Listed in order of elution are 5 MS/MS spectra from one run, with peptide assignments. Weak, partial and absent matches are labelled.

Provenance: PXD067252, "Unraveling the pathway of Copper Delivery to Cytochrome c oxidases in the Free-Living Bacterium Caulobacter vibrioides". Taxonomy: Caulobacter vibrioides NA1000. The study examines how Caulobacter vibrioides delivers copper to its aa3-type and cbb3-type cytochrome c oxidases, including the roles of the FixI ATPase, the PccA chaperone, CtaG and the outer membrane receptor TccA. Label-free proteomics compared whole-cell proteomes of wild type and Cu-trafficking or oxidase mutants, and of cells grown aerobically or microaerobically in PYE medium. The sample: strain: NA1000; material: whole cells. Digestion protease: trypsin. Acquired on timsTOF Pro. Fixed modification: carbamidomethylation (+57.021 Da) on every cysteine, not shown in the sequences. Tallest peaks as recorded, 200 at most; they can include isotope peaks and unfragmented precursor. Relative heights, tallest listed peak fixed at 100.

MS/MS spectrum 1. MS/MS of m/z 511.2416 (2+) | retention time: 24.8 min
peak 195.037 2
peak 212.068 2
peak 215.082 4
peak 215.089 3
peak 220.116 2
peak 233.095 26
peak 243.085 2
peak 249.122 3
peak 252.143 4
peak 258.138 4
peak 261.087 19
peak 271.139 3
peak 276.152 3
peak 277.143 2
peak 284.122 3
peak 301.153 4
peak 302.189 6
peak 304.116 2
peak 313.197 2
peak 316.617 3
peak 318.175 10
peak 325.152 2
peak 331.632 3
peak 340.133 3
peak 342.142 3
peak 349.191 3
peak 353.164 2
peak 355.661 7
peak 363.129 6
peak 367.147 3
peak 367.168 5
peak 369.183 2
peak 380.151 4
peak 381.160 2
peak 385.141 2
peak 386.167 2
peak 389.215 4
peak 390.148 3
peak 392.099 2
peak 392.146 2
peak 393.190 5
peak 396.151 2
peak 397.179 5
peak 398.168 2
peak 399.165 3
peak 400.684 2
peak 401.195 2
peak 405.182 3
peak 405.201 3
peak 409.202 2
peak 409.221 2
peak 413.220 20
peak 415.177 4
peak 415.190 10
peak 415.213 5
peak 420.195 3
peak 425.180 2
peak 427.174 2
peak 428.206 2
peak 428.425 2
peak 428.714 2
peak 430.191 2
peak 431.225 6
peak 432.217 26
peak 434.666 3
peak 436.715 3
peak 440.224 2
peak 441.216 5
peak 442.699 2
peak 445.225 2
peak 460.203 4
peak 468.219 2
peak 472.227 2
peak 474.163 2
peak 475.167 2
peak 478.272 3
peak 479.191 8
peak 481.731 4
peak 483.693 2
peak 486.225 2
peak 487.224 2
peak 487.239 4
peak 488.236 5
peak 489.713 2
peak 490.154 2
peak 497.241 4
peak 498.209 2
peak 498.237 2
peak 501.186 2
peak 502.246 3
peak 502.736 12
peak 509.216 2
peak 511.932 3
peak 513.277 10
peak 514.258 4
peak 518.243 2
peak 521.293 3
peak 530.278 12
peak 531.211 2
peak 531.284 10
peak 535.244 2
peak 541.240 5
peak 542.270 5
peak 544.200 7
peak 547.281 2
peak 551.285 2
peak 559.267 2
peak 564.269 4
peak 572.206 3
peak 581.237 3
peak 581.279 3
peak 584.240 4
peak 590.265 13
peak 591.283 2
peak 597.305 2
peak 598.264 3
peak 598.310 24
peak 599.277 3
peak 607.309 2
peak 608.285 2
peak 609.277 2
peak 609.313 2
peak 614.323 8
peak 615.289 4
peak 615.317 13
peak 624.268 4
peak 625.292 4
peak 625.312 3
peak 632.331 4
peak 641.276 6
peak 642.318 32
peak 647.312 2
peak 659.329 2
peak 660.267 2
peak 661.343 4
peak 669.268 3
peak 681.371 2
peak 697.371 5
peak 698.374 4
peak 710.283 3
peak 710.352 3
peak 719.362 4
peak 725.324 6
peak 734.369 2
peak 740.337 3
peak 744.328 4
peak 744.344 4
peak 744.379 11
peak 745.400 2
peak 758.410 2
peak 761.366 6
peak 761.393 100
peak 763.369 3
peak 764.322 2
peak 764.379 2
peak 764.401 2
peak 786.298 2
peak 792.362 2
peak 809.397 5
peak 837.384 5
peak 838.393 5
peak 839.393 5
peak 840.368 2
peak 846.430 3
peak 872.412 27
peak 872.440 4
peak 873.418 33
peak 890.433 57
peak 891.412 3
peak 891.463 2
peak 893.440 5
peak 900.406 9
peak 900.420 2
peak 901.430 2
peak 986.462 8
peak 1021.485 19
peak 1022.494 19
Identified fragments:
y3: 318.18
y4: 432.22
y6: 614.32
y7: 761.39
y8: 890.43
b2: 261.09
b5: 590.27
y3-NH3: 301.15
y4-NH3: 415.19
y5-NH3: 514.26
y6-NH3: 597.31
y7-NH3: 744.38
y8-H2O: 872.44
y8-NH3: 873.42
y8-H2O 2+: 436.72
b3-H2O: 390.15
a2: 233.10
prec-H2O 2+: 502.25
prec-NH3 2+: 502.74
Candidates, best first:
1) MEFT(-18.01)VNNGK (70%)

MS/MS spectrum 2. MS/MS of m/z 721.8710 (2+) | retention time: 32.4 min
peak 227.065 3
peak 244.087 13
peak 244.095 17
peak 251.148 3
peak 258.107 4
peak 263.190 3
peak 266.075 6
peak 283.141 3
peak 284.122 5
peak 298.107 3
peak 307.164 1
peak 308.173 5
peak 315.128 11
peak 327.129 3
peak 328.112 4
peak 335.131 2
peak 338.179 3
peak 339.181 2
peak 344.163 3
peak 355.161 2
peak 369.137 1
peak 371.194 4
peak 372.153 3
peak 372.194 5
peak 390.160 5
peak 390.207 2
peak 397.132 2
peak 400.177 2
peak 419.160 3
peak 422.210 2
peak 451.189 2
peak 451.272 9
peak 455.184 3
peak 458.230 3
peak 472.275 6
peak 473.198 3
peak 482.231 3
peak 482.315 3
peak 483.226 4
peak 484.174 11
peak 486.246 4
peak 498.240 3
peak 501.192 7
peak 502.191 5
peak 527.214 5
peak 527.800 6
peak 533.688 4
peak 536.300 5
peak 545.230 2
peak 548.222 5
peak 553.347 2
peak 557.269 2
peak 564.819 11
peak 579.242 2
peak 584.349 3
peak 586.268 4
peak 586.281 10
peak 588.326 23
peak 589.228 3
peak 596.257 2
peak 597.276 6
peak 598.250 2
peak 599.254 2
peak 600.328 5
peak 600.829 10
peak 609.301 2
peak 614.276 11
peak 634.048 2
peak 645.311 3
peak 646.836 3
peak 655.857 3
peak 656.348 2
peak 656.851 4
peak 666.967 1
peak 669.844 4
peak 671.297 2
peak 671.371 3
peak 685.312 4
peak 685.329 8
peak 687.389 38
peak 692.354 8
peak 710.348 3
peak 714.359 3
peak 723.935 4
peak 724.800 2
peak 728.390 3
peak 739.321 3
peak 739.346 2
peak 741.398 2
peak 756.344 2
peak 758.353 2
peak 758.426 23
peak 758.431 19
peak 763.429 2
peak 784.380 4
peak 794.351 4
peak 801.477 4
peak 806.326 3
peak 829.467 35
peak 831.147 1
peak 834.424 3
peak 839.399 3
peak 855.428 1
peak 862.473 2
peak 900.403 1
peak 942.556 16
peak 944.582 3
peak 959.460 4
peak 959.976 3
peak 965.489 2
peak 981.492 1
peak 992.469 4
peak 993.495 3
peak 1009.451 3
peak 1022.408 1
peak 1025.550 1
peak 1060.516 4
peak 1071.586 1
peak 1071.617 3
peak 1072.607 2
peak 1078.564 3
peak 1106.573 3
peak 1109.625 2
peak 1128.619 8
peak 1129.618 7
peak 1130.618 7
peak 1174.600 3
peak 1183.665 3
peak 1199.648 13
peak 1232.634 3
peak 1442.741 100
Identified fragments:
y2: 338.18
y3: 451.27
y4: 588.33
y5: 687.39
y6: 758.43
y7: 829.47
y8: 942.56
y9: 1071.59
y9 2+: 536.30
y10: 1128.62
y10 2+: 564.82
y11: 1199.65
y11 2+: 600.33
b2: 244.10
b3: 315.13
b4: 372.15
b5: 501.19
b6: 614.28
b7: 685.31
b8: 756.34
b9: 855.43
b10: 992.47
y6-NH3: 741.40
y12-NH3 2+: 655.86
b2-NH3: 227.07
b3-NH3: 298.11
b5-NH3: 484.17
b6-H2O: 596.26
b8-NH3: 739.32
a5: 473.20
a6: 586.28
prec: 1442.74
int AGE: 258.11
int AVH: 308.17
int AGEL: 371.19
b5 isotope: 502.19
y10 isotope: 1129.62
y10 2nd isotope: 1130.62
Candidates, best first:
1) DQAGELAAVHIYR (99%)
Elemental formula: C63H99N19O20
Share of listed intensity explained: 57%
Protein match: 3-demethoxyubiquinol 3-hydroxylase (coq7, A0A0H3C8N7)
Position in protein: 25-37

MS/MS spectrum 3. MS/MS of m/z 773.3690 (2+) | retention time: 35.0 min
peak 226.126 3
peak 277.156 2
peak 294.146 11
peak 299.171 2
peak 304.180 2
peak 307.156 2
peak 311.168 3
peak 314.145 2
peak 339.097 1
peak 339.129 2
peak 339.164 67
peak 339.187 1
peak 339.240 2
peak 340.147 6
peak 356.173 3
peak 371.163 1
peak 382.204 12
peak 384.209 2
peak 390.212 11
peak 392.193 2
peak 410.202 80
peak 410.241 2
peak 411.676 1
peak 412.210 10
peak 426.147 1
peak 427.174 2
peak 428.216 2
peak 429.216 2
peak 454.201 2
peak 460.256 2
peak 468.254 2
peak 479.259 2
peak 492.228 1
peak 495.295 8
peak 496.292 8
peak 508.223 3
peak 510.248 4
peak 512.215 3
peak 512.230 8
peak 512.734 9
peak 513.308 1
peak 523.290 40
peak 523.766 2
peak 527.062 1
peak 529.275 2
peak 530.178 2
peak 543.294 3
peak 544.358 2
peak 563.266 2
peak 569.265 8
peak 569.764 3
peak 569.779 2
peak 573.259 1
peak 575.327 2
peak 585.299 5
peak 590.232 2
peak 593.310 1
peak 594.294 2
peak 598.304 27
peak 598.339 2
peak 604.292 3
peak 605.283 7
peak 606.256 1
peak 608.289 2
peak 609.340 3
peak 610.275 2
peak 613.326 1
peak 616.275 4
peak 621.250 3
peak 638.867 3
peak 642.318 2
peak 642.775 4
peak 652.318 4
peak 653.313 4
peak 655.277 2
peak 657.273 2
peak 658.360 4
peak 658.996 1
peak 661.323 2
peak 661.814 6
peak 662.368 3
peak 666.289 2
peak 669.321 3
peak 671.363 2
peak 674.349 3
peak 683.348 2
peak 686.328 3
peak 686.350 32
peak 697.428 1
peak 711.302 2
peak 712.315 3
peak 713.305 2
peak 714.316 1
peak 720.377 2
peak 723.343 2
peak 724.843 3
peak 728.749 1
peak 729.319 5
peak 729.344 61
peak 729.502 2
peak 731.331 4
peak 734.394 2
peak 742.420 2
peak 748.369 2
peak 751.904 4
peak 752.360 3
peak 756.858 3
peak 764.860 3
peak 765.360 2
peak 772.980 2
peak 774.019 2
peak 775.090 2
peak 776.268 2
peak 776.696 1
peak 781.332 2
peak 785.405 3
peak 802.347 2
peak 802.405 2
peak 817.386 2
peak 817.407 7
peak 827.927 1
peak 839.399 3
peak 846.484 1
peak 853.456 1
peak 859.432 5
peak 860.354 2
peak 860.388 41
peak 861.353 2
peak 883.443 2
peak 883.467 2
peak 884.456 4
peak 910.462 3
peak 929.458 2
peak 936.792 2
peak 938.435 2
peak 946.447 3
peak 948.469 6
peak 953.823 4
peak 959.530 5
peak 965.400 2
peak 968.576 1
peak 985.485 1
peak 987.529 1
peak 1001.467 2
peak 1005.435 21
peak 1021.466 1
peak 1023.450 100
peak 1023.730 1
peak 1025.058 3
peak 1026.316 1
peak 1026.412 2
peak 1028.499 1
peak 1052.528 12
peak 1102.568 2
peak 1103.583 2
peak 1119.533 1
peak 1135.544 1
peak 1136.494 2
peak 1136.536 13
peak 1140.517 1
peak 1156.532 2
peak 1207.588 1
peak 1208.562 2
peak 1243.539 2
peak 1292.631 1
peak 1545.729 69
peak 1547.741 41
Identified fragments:
y4: 390.21
y6: 598.30
y7: 729.34
y8: 860.39
y9: 1023.45
y9 2+: 512.23
y10: 1136.54
y11: 1207.59
y11 2+: 604.29
y12 2+: 661.32
b3: 339.16
b4: 410.20
b5: 523.29
b6: 686.35
b7: 817.39
b10: 1156.53
b11: 1243.54
y5-NH3: 510.25
y7-NH3: 712.32
y7-H2O 2+: 356.17
y9-H2O: 1005.44
y12-H2O 2+: 652.32
b4-H2O: 392.19
b6-NH3: 669.32
b9-H2O: 1001.47
a3: 311.17
a5: 495.30
a6: 658.36
prec-NH3 2+: 764.86
prec: 1545.73
int IY: 277.16
int INA: 299.17
int MAHS: 427.17
y9 2+ isotope: 512.73
prec-NH3 2+ isotope: 765.36
Candidates, best first:
1) (-18.01)-EINAIYMMAHSGAR (75%)

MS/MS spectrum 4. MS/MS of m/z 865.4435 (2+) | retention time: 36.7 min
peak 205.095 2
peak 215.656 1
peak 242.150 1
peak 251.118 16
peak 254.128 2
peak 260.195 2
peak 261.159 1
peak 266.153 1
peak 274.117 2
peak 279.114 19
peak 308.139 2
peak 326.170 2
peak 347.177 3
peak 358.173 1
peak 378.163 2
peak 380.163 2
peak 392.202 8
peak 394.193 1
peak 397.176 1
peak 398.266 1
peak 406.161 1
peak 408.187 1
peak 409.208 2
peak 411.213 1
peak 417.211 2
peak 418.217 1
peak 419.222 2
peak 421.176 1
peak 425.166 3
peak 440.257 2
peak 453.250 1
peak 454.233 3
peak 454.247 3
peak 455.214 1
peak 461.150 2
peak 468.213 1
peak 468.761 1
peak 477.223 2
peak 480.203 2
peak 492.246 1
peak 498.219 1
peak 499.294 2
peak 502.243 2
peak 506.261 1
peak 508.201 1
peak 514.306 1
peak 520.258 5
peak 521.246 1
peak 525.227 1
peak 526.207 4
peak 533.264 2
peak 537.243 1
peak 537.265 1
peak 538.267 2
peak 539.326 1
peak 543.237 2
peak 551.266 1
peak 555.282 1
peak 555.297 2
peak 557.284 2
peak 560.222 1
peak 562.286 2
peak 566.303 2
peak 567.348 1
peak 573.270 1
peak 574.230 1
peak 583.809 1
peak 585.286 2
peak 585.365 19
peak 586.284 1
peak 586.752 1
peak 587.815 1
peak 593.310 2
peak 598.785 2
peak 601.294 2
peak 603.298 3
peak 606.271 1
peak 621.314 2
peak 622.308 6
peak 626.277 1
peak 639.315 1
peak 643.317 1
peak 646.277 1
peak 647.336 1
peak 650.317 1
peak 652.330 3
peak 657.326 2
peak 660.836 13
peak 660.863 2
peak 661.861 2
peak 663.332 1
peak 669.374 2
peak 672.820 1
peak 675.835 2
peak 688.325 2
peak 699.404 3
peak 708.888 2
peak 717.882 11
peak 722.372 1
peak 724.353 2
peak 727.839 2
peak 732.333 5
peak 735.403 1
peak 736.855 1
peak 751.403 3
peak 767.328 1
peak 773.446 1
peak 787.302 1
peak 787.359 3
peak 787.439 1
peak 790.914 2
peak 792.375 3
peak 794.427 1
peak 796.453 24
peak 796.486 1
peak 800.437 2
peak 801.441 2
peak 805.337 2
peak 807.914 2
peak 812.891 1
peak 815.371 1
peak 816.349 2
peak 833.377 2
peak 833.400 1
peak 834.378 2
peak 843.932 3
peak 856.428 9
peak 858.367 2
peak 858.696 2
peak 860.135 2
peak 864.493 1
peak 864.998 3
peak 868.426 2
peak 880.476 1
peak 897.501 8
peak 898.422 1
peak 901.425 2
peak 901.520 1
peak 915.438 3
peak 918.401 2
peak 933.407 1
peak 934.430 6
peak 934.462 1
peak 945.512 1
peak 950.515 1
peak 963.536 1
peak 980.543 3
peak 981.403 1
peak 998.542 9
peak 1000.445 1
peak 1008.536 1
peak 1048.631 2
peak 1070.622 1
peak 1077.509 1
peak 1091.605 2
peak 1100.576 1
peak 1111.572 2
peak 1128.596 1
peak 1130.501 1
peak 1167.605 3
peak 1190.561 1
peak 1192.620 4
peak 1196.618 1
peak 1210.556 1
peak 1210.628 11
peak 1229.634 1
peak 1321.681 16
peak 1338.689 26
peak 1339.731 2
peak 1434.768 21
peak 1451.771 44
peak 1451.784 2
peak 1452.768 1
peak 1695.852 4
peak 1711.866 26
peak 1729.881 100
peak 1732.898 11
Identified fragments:
y2: 260.20
y5: 585.37
y6: 699.40
y7: 796.45
y8: 897.50
y9: 998.54
y11: 1210.63
y12: 1338.69
y13: 1451.77
b2: 279.11
b3: 392.20
b4: 520.26
b5: 603.30
b6: 732.33
b7: 833.38
b8: 934.43
y5-H2O: 567.35
y8-NH3: 880.48
y8-H2O 2+: 440.26
y9-H2O: 980.54
y10-H2O 2+: 555.30
y11-H2O: 1192.62
y12-NH3: 1321.68
y12-H2O 2+: 660.84
y13-NH3: 1434.77
y13-NH3 2+: 717.88
y14-H2O 2+: 790.91
b4-H2O: 502.24
b5-H2O: 585.29
b7-H2O: 815.37
b7-NH3: 816.35
a2: 251.12
prec-H2O 2+: 856.43
prec: 1729.88
int IQ: 242.15
int FI: 261.16
int PEV: 326.17
int PNPEV: 537.27
b5-H2O isotope: 586.28
b7 isotope: 834.38
y13 isotope: 1452.77
Candidates, best first:
1) MFIQT(-18.01)ETTPNPEVLK (70%)
2) MFIQTE(-18.01)TTPNPEVLK (15%)
Localization is not certain.
Protein match: Mitochondrial-type Fe-S cluster assembly protein NFU (CCNA_00060, A0A0H3C5V1)
Position in protein: 1-15

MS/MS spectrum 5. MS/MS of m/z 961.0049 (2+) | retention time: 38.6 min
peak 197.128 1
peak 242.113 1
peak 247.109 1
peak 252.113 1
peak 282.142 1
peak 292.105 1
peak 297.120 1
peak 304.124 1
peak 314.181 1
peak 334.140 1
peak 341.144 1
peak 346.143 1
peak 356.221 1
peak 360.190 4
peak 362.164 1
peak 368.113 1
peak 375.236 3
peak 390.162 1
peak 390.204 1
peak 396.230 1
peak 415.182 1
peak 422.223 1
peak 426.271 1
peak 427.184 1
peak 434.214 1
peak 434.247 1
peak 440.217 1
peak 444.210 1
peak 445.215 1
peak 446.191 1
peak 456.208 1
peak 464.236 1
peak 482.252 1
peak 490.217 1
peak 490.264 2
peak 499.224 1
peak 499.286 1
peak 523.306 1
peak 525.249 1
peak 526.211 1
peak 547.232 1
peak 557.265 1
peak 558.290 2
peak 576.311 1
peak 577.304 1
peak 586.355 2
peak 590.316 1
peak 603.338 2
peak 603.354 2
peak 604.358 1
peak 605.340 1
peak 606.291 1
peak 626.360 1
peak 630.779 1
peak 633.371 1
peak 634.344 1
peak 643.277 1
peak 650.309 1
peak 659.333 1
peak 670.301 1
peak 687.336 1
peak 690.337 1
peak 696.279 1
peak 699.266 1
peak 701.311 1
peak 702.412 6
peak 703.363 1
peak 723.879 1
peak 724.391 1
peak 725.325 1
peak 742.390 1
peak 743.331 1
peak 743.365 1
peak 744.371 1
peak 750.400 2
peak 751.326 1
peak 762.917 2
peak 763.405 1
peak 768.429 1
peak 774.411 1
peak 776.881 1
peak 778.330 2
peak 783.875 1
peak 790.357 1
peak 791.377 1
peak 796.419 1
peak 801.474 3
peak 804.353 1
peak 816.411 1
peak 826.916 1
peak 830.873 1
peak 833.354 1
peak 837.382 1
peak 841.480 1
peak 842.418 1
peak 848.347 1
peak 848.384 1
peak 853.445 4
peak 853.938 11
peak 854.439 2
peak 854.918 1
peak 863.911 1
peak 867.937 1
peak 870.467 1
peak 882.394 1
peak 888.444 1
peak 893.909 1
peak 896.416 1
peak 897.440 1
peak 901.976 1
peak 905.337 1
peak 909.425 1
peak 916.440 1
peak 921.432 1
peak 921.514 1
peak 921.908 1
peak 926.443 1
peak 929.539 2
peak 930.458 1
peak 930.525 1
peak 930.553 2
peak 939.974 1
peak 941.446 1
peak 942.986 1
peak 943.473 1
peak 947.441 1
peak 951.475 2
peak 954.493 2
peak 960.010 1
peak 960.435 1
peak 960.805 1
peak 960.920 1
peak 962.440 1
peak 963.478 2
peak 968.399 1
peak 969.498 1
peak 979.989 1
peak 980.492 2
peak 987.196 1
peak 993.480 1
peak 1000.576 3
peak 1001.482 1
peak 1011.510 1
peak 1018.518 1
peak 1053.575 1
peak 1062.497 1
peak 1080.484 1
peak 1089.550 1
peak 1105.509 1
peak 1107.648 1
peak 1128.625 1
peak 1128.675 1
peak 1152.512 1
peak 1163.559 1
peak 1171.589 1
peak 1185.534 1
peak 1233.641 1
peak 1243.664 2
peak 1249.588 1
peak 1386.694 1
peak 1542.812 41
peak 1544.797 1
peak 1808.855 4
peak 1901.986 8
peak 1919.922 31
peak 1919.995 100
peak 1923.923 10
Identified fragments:
y3: 375.24
y4: 490.26
y5: 603.34
y6: 702.41
y7: 801.47
y8: 929.54
y9: 1000.58
y10: 1128.63
y11: 1243.66
y14: 1542.81
y15 2+: 853.45
b5: 576.31
y14-H2O 2+: 762.92
y14-NH3 2+: 763.41
b2-H2O: 197.13
b3-H2O: 360.19
b5-H2O: 558.29
b6-H2O: 659.33
prec: 1920.00
int PTTD: 415.18
Candidates, best first:
1) LTYPTTDQAQVVLDVTR selected as M+1 (99%)
Elemental formula: C84H138N22O29
Share of listed intensity explained: 49%
Protein match: Alpha-1,2-mannosidase (CCNA_00610, A0A0H3C5V0)
Position in protein: 161-177